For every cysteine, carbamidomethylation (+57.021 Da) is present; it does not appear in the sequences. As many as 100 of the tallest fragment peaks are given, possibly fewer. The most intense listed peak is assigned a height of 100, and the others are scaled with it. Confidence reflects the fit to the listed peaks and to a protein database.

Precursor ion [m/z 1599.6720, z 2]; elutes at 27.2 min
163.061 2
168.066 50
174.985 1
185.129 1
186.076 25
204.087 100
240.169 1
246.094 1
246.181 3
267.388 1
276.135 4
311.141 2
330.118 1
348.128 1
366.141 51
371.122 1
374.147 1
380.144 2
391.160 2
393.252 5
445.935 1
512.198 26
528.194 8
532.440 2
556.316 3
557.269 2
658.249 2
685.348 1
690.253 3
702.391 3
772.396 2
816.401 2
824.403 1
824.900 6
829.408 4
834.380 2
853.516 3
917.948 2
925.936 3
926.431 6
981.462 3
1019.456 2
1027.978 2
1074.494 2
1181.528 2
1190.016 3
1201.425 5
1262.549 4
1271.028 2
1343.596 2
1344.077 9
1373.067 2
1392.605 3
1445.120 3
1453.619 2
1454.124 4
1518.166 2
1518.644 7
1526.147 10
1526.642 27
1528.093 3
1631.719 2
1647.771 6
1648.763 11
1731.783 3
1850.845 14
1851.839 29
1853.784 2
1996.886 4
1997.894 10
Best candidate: LAFQNMNGSEYFVK, glycosylated (about 1550 Da of glycan, composition uncertain), taking the precursor as the M+1 isotope peak - 90%
Precursor neutral mass: 3197.329 Da
Assigned peaks:
* 168.066 = oxonium HexNAc-2H2O
* 185.129 = b2
* 186.076 = oxonium HexNAc-H2O
* 204.087 = oxonium HexNAc
* 246.094 = int. NM
* 246.181 = y2
* 276.135 = int. FQ
* 311.141 = int. YF
* 366.141 = oxonium HexHexNAc
* 374.147 = int. QNM
* 380.144 = int. SEY
* 393.252 = y3
* 512.198 = oxonium HexHexNAcFuc
* 528.194 = oxonium Hex2HexNAc
* 556.316 = y4
* 557.269 = b5-17
* 685.348 = y5
* 772.396 = y6
* 824.403 = Y0^2
* 829.408 = y7
* 925.936 = Y1^2
* 926.431 = y8-17
* 1074.494 = y9
* 1647.771 = Y0
* 1648.763 = Y0 isotope
* 1850.845 = Y1
* 1851.839 = Y1 isotope
* 1996.886 = Y1+Fuc
* 1997.894 = Y1+Fuc isotope

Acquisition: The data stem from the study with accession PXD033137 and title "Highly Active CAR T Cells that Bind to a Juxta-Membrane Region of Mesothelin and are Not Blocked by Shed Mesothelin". Derived from Homo sapiens. The sample: extract: anti-MSLN affinity-purified shed MSLN, trypsin digest; fraction: fraction 3. Protein cleavage by trypsin. The experiment used Orbitrap Fusion as its mass spectrometer.